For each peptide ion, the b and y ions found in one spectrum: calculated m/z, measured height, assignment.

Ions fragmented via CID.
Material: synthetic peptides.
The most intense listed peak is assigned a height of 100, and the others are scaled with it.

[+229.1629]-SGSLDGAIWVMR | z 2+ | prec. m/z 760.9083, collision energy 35
1) 306.159|1 [y2]
2) 317.202|4 [b1]
3) 374.224|3 [b2]
4) 388.218|2 [y6++]
5) 405.228|2 [y3]
6) 461.256|7 [b3]
7) 574.340|10 [b4]
8) 591.307|8 [y4]
9) 689.367|88 [b5]
10) 704.391|3 [y5]
11) 746.388|6 [b6]
12) 775.428|2 [y6]
13) 817.425|21 [b7]
14) 832.450|100 [y7]
15) 930.509|33 [b8]
16) 947.477|9 [y8]
17) 1060.561|4 [y9]
18) 1116.589|10 [b9]
19) 1147.593|3 [y10]
20) 1204.614|9 [y11]
21) 1215.657|7 [b10]
22) 1346.698|7 [b11]

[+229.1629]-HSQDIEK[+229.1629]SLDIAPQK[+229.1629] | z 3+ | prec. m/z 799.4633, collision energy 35
1) 301.197|5 [y3++]
2) 367.229|10 [b1]
3) 376.276|50 [y1]
4) 454.261|5 [b2]
5) 504.334|10 [y2]
6) 582.320|5 [b3]
7) 601.387|100 [y3]
8) 648.869|35 [b7++]
9) 672.424|35 [y4]
10) 692.385|20 [b8++]
11) 697.347|45 [b4]
12) 729.458|20 [y9++]
13) 748.927|50 [b9++]
14) 785.508|100 [y5]
15) 806.441|80 [b10++]
16) 810.431|5 [b5]
17) 850.522|65 [y11++]
18) 862.983|65 [b11++]
19) 898.501|95 [b12++]
20) 900.535|20 [y6]
21) 908.035|10 [y12++]
22) 939.473|20 [b6]
23) 947.028|15 [b13++]
24) 1011.057|15 [b14++]
25) 1013.619|10 [y7]
26) 1015.580|40 [y14++]
27) 1100.651|5 [y8]
28) 1296.731|15 [b7]

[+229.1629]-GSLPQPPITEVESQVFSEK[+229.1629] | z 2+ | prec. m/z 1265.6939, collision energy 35
1) 374.224|15 [b2]
2) 376.276|7 [y1]
3) 487.308|42 [b3]
4) 505.318|6 [y2]
5) 584.361|5 [b4]
6) 592.350|16 [y3]
7) 712.419|87 [b5]
8) 739.419|27 [y4]
9) 809.472|3 [b6]
10) 838.487|16 [y5]
11) 861.462|1 [y13++]
12) 906.525|2 [b7]
13) 909.988|77 [y14++]
14) 966.546|8 [y6]
15) 1019.609|15 [b8]
16) 1022.544|9 [y16++]
17) 1053.578|32 [y7]
18) 1079.086|11 [y17++]
19) 1120.656|6 [b9]
20) 1122.602|2 [y18++]
21) 1182.620|20 [y8]
22) 1249.699|6 [b10]
23) 1281.689|14 [y9]
24) 1348.767|9 [b11]
25) 1410.731|12 [y10]
26) 1477.810|14 [b12]
27) 1511.779|25 [y11]
28) 1564.842|4 [b13]
29) 1624.863|4 [y12]
30) 1692.901|8 [b14]
31) 1721.916|14 [y13]
32) 1791.969|8 [b15]
33) 1818.969|100 [y14]
34) 1939.037|7 [b16]
35) 1947.027|1 [y15]

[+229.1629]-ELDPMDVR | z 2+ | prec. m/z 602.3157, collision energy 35
1) 175.119|2 [y1]
2) 274.187|56 [y2]
3) 359.213|2 [b1]
4) 472.297|2 [b2]
5) 587.324|100 [b3]
6) 617.308|79 [y5]
7) 815.417|1 [b5]
8) 845.419|2 [y7]
9) 930.444|74 [b6]
10) 1029.512|2 [b7]

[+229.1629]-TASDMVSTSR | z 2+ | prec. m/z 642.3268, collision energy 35
1) 262.151|2 [y2]
2) 331.218|10 [b1]
3) 363.199|2 [y3]
4) 402.255|8 [b2]
5) 450.231|5 [y4]
6) 489.287|6 [b3]
7) 549.299|4 [y5]
8) 604.314|100 [b4]
9) 680.340|100 [y6]
10) 735.354|31 [b5]
11) 795.367|6 [y7]
12) 834.423|29 [b6]
13) 882.399|13 [y8]
14) 921.455|12 [b7]
15) 953.436|20 [y9]
16) 1022.503|4 [b8]
17) 1109.535|7 [b9]

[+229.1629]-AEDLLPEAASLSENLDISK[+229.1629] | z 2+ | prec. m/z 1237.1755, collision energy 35
1) 376.276|3 [y1]
2) 430.250|7 [b2]
3) 463.308|9 [y2]
4) 545.277|79 [b3]
5) 576.392|25 [y3]
6) 658.361|55 [b4]
7) 691.419|8 [y4]
8) 771.445|86 [b5]
9) 804.503|4 [y5]
10) 851.957|1 [y14++]
11) 868.498|1 [b6]
12) 918.546|13 [y6]
13) 997.540|15 [b7]
14) 1047.588|6 [y7]
15) 1068.578|13 [b8]
16) 1134.620|25 [y8]
17) 1139.615|15 [b9]
18) 1247.704|5 [y9]
19) 1334.736|21 [y10]
20) 1339.731|4 [b11]
21) 1405.774|15 [y11]
22) 1426.763|3 [b12]
23) 1476.811|17 [y12]
24) 1555.805|4 [b13]
25) 1605.853|2 [y13]
26) 1669.848|3 [b14]
27) 1702.906|100 [y14]
28) 1782.932|3 [b15]
29) 1815.990|9 [y15]
30) 1897.959|14 [b16]
31) 1929.074|13 [y16]

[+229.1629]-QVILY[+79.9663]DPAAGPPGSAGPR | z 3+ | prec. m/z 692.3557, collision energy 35
1) 272.172|1 [y2]
2) 321.172|3 [y7++]
3) 329.193|5 [y3]
4) 358.229|2 [b1]
5) 369.698|60 [y8++]
6) 398.209|14 [y9++]
7) 400.230|8 [y4]
8) 433.728|20 [y10++]
9) 457.297|7 [b2]
10) 469.246|7 [y11++]
11) 487.262|5 [y5]
12) 517.773|30 [y12++]
13) 544.284|10 [y6]
14) 570.381|25 [b3]
15) 575.286|13 [y13++]
16) 641.337|100 [y7]
17) 683.465|72 [b4]
18) 738.389|57 [y8]
19) 753.343|8 [y15++]
20) 795.411|63 [y9]
21) 809.885|6 [y16++]
22) 859.419|6 [y17++]
23) 866.448|43 [y10]
24) 926.495|9 [b5]
25) 937.485|9 [y11]
26) 1034.538|1 [y12]
27) 1041.522|33 [b6]
28) 1209.612|11 [b8]
29) 1280.649|7 [b9]
30) 1337.670|10 [b10]

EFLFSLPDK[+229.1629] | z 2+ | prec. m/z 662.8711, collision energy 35
1) 277.118|2 [b2]
2) 376.276|3 [y1]
3) 390.202|3 [b3]
4) 491.303|2 [y2]
5) 524.816|2 [y7++]
6) 537.271|3 [b4]
7) 588.355|100 [y3]
8) 624.303|3 [b5]
9) 701.440|13 [y4]
10) 737.387|30 [b6]
11) 788.472|12 [y5]
12) 935.540|6 [y6]

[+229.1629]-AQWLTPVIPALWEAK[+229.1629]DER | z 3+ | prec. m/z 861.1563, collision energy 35
1) 301.207|4 [b1]
2) 304.162|19 [y2]
3) 419.188|1 [y3]
4) 424.245|4 [y5++]
5) 429.266|10 [b2]
6) 581.806|3 [y7++]
7) 615.345|14 [b3]
8) 638.348|2 [y8++]
9) 673.867|2 [y9++]
10) 722.393|38 [y10++]
11) 728.429|21 [b4]
12) 776.446|2 [y4]
13) 778.935|8 [y11++]
14) 828.470|3 [y12++]
15) 829.477|34 [b5]
16) 847.484|8 [y5]
17) 876.996|16 [y13++]
18) 927.520|14 [y14++]
19) 976.526|5 [y6]
20) 984.062|8 [y15++]
21) 1025.598|15 [b7]
22) 1077.101|5 [y16++]
23) 1082.140|5 [b15++]
24) 1138.682|18 [b8]
25) 1139.654|100 [b16++]
26) 1141.131|51 [y17++]
27) 1162.605|8 [y7]
28) 1204.175|15 [b17++]
29) 1275.689|2 [y8]
30) 1346.727|2 [y9]
31) 1443.779|22 [y10]
32) 1556.863|1 [y11]
33) 1752.985|3 [y13]

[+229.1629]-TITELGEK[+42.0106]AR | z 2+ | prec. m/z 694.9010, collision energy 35
1) 246.156|2 [y2]
2) 331.218|39 [b1]
3) 416.262|58 [y3]
4) 444.302|32 [b2]
5) 473.254|2 [y8++]
6) 545.304|28 [y4]
7) 572.327|2 [b8++]
8) 602.326|40 [y5]
9) 607.845|1 [b9++]
10) 674.392|100 [b4]
11) 715.410|78 [y6]
12) 787.476|46 [b5]
13) 844.452|42 [y7]
14) 945.500|85 [y8]
15) 973.540|60 [b7]
16) 1058.584|49 [y9]
17) 1143.646|22 [b8]
18) 1214.683|26 [b9]

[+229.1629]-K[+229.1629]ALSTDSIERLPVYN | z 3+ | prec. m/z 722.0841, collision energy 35
1) 294.218|6 [b1++]
2) 296.124|8 [y2]
3) 329.736|15 [b2++]
4) 386.278|27 [b3++]
5) 429.794|13 [b4++]
6) 480.318|11 [b5++]
7) 492.245|9 [y4]
8) 502.282|5 [y8++]
9) 537.832|100 [b6++]
10) 581.348|18 [b7++]
11) 587.428|5 [b1]
12) 603.312|1 [y10++]
13) 605.329|4 [y5]
14) 637.890|19 [b8++]
15) 658.465|4 [b2]
16) 697.352|3 [y12++]
17) 702.411|20 [b9++]
18) 761.430|6 [y6]
19) 771.549|20 [b3]
20) 780.461|19 [b10++]
21) 837.004|46 [b11++]
22) 858.581|3 [b4]
23) 885.530|10 [b12++]
24) 890.473|8 [y7]
25) 935.064|82 [b13++]
26) 959.629|6 [b5]
27) 1003.557|23 [y8]
28) 1016.596|35 [b14++]
29) 1074.656|22 [b6]
30) 1090.589|24 [y9]
31) 1205.616|3 [y10]
32) 1306.664|3 [y11]
33) 1393.696|4 [y12]

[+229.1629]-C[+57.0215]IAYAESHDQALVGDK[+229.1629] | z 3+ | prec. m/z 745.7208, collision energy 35
1) 376.276|50 [y1]
2) 390.201|2 [b1]
3) 416.260|2 [y6++]
4) 491.303|9 [y2]
5) 503.285|4 [b2]
6) 537.803|3 [y8++]
7) 548.324|81 [y3]
8) 574.322|7 [b3]
9) 581.282|10 [b8++]
10) 606.333|14 [y9++]
11) 638.795|31 [b9++]
12) 647.393|70 [y4]
13) 649.849|24 [y10++]
14) 702.824|63 [b10++]
15) 714.370|44 [y11++]
16) 737.385|13 [b4]
17) 738.343|48 [b11++]
18) 749.889|1 [y12++]
19) 760.477|31 [y5]
20) 794.885|100 [b12++]
21) 808.422|6 [b5]
22) 831.514|25 [y6]
23) 844.419|74 [b13++]
24) 866.939|2 [y14++]
25) 872.930|8 [b14++]
26) 923.481|6 [y15++]
27) 930.443|29 [b15++]
28) 937.465|22 [b6]
29) 959.572|12 [y7]
30) 1024.497|10 [b7]
31) 1074.599|17 [y8]
32) 1161.556|2 [b8]
33) 1211.658|1 [y9]
34) 1276.583|1 [b9]

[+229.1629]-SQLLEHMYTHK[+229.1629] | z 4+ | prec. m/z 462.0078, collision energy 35
1) 257.171|13 [y2++]
2) 307.695|5 [y3++]
3) 317.202|1 [b1]
4) 349.187|39 [y6+++]
5) 376.276|47 [y1]
6) 389.226|8 [y4++]
7) 392.201|5 [y7+++]
8) 429.895|13 [y8+++]
9) 445.261|47 [b2]
10) 454.747|23 [y5++]
11) 469.269|11 [b6++]
12) 490.585|8 [b10+++]
13) 513.335|16 [y2]
14) 523.276|52 [y6++]
15) 534.789|9 [b7++]
16) 558.345|100 [b3]
17) 587.797|44 [y7++]
18) 614.382|18 [y3]
19) 616.321|15 [b8++]
20) 644.339|17 [y8++]
21) 666.845|13 [b9++]
22) 671.429|16 [b4]
23) 700.882|2 [y9++]
24) 777.446|11 [y4]
25) 800.472|14 [b5]
26) 908.486|2 [y5]

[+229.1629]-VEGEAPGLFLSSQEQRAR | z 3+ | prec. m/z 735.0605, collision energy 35
1) 246.156|5 [y2]
2) 265.662|18 [y4++]
3) 329.239|21 [b1]
4) 330.183|5 [y5++]
5) 394.212|4 [y6++]
6) 402.257|2 [y3]
7) 437.728|7 [y7++]
8) 458.281|30 [b2]
9) 481.244|5 [y8++]
10) 515.303|7 [b3]
11) 530.316|11 [y4]
12) 537.786|9 [y9++]
13) 611.320|11 [y10++]
14) 644.345|64 [b4]
15) 659.358|9 [y5]
16) 667.862|5 [y11++]
17) 696.373|9 [y12++]
18) 715.382|100 [b5]
19) 744.900|27 [y13++]
20) 780.418|77 [y14++]
21) 787.417|5 [y6]
22) 812.435|4 [b6]
23) 844.939|9 [y15++]
24) 869.457|68 [b7]
25) 873.450|55 [y16++]
26) 874.449|82 [y7]
27) 937.971|68 [y17++]
28) 961.481|12 [y8]
29) 979.513|50 [b16++]
30) 982.541|66 [b8]
31) 1015.031|59 [b17++]
32) 1074.565|5 [y9]
33) 1129.609|27 [b9]
34) 1221.633|4 [y10]
35) 1242.693|9 [b10]
36) 1329.725|4 [b11]
37) 1673.858|12 [b14]